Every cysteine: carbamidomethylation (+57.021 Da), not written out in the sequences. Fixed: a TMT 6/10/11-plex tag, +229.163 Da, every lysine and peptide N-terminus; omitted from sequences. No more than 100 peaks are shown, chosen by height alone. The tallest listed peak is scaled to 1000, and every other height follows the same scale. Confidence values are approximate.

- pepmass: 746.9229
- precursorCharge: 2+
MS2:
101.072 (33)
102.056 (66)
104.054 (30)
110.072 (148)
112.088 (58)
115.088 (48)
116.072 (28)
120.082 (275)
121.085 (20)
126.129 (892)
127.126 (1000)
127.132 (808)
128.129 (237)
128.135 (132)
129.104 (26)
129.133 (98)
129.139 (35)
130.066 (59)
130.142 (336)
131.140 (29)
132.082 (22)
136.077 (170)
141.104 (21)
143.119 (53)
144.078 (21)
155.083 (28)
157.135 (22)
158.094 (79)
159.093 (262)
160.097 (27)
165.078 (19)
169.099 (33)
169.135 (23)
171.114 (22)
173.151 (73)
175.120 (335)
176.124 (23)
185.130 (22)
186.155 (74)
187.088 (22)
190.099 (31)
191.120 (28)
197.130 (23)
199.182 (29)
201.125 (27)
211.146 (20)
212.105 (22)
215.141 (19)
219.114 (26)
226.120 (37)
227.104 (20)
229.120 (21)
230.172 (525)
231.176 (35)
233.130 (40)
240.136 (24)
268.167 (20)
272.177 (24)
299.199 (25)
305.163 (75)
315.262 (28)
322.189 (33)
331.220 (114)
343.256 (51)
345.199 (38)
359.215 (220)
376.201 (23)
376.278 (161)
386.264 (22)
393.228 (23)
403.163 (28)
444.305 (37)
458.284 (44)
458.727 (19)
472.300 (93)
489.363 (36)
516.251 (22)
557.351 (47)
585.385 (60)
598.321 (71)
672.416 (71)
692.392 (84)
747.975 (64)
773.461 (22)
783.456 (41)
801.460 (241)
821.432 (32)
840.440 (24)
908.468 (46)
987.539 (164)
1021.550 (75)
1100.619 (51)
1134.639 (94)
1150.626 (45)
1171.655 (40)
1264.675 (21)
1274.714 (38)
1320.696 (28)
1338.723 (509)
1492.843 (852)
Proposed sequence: EILSEWIAFR 0.99
PTMs: only the fixed ones
Elemental formula: C68[13C]4H110N15[15N]O18
Monoisotopic mass: 1491.8289 Da
Error: +1.6 ppm
Explained intensity: 74%
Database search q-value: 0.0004
Observed mass: 1491.831 Da
Residues whose order the peaks leave open: none
Interpreted peaks:
  102.056 imm. E
  112.088 imm. R-NH3
  120.082 imm. F
  121.085 imm. F M+1
  126.129 reporter
  127.126 reporter
  127.132 reporter
  128.129 reporter
  128.135 reporter
  129.133 reporter
  129.139 reporter
  130.142 reporter
  131.140 reporter
  158.094 y1-NH3
  159.093 imm. W
  160.097 imm. W M+1
  175.120 y1
  176.124 y1 M+1
  230.172 cleaved tag
  231.176 cleaved tag M+1
  305.163 y2-NH3
  322.189 y2
  331.220 a1
  359.215 b1
  376.201 y3-NH3
  393.228 y3
  403.163 SEW internal
  444.305 a2
  472.300 b2
  516.251 LSEW internal
  585.385 b3
  672.416 b4
  692.392 y5
  773.461 a5
  783.456 b5-H2O
  801.460 b5
  821.432 y6
  908.468 y7
  987.539 b6
  1021.550 y8
  1100.619 b7
  1134.639 y9
  1171.655 b8
  1492.843 prec

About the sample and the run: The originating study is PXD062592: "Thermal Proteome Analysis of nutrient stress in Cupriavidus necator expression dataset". Organism(s): Cupriavidus necator H16. The proteins were cleaved with trypsin. Spectrometer: Q Exactive. Where isotope peaks gave a fragment's charge, it was converted to its singly charged m/z.